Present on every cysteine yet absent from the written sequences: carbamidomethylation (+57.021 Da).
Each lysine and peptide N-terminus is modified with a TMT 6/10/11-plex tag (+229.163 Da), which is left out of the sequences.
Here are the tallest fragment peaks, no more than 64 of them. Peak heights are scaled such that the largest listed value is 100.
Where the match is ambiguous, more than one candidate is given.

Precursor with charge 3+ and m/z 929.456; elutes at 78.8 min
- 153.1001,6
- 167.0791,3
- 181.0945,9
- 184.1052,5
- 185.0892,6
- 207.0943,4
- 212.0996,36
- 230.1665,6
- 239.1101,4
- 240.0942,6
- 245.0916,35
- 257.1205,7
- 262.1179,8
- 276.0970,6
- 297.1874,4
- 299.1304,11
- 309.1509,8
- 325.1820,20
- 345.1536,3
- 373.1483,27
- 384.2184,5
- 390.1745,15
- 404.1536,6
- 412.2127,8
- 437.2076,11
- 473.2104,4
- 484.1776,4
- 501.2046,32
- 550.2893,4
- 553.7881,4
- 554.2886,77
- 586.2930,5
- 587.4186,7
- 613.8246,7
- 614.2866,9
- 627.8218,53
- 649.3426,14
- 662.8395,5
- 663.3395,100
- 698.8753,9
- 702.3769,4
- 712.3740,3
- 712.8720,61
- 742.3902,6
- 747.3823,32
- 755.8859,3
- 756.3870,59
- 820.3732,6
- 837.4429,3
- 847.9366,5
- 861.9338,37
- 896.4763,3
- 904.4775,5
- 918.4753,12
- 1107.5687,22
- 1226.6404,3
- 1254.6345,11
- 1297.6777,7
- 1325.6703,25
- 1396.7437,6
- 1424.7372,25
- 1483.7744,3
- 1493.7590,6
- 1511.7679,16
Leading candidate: KSTGCDFAVSPNLMPM[+15.9949]QQIST
How sure: 95%
Competing matches: -
Molecular formula: C113[13C]8H198N28[15N]2O38S3; Theoretical neutral mass: 2785.3855 Da; Backbone bonds with an ion: 10 of 20; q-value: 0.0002; From protein: Succinyl-CoA:3-ketoacid coenzyme A transferase 1, mitochondrial (Oxct1, Q9D0K2); Organism: Mus musculus
Explained peaks:
y(2) 207.0943
y(7) 820.3732
b(1) 587.4186
b(6) 1107.5687
b(6)^2+ 554.2886
b(7) 1254.6345
b(7)^2+ 627.8218
b(8) 1325.6703
b(8)^2+ 663.3395
b(9) 1424.7372
b(9)^2+ 712.8720
b(10) 1511.7679
b(10)^2+ 756.3870
b(12)^2+ 861.9338
b(13)^2+ 918.4753
b(10)-H2O 1493.7590
b(10)-H2O^2+ 747.3823
a(7) 1226.6404
a(8) 1297.6777
a(9) 1396.7437
a(10) 1483.7744
internal-SP-H2O 167.0791
internal-PN-CO 184.1052
internal-SP 185.0892
internal-PN 212.0996
internal-PM[+15.9949] 245.0916
internal-QQ 257.1205
internal-M[+15.9949]Q 276.0970
internal-SPN 299.1304
internal-PNL 325.1820
internal-PM[+15.9949]Q 373.1483
internal-M[+15.9949]QQ 404.1536
internal-SPNL 412.2127
internal-PM[+15.9949]QQ 501.2046
internal-PM[+15.9949]QQI 614.2866
cleaved tag 230.1665

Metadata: The material is from Mus musculus. Sample details: run type: fraction series; material: striatum; mixed conditions: vehicle + L-dopa and sitagliptin + L-dopa; fraction: fraction 09. Digested with trypsin. Setup: Orbitrap Exploris 240, HCD.